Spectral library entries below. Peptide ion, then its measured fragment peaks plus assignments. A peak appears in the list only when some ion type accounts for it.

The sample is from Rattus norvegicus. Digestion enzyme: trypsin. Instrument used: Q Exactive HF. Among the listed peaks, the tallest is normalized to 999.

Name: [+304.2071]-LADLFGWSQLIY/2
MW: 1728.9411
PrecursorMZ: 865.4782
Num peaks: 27
120.081 170 immonium F
136.076 22 immonium Y
159.092 513 immonium W
205.097 11 internal FG
214.155 21 internal QL-CO
216.098 86 internal SQ
216.113 44 internal GW-CO
242.150 22 internal QL
244.108 72 internal GW
274.119 18 internal WS
295.164 13 y2
305.214 16 tag ion
329.182 46 internal SQL
391.176 13 internal FGW
418.298 53 b1
489.335 37 b2
604.362 224 b3
689.452 18 a4
717.446 409 b4
921.536 999 b6
1079.621 104 a7
1107.614 123 b7
1176.637 98 b8-H2O
1194.649 97 b8
1304.696 58 b9-H2O
1322.703 39 b9
1435.790 50 b10
Assignment confidence: confident

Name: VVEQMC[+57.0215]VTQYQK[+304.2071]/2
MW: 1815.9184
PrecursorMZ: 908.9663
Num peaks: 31
171.149 310 a2
199.144 295 b2
229.118 69 internal VE
232.111 90 internal QM-CO
240.098 219 internal EQ-H2O
258.108 283 internal EQ
260.106 127 internal QM
292.078 108 internal MC[+57.0215]
305.214 86 tag ion
328.185 140 b3
357.175 223 internal VEQ
371.138 105 internal EQM-H2O
389.149 76 internal EQM
391.147 80 internal MC[+57.0215]V
420.136 65 internal QMC[+57.0215]
451.320 634 y1
456.244 204 b4
488.214 134 internal VEQM
562.350 164 y2-NH3
579.378 583 y2
587.285 151 b5
742.441 918 y3
747.316 87 b6
853.474 230 y4-NH3
870.500 384 y4
954.524 75 y5-NH3
971.547 999 y5
1070.616 290 y6
1213.622 75 y7-NH3
1230.647 369 y7
1361.688 166 y8
Assignment confidence: confident

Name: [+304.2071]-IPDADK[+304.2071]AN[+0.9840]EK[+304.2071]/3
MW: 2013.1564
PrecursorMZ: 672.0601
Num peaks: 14
305.214 261 tag ion
390.304 248 a1
418.298 562 b1
451.320 186 y1
580.362 146 y2
630.379 128 b3
695.390 83 y3
766.427 79 y4
816.442 99 b5
1198.729 168 y5
1384.793 152 y7
1434.812 83 b8
1596.872 731 y9
2014.159 999 precursor
Assignment confidence: confident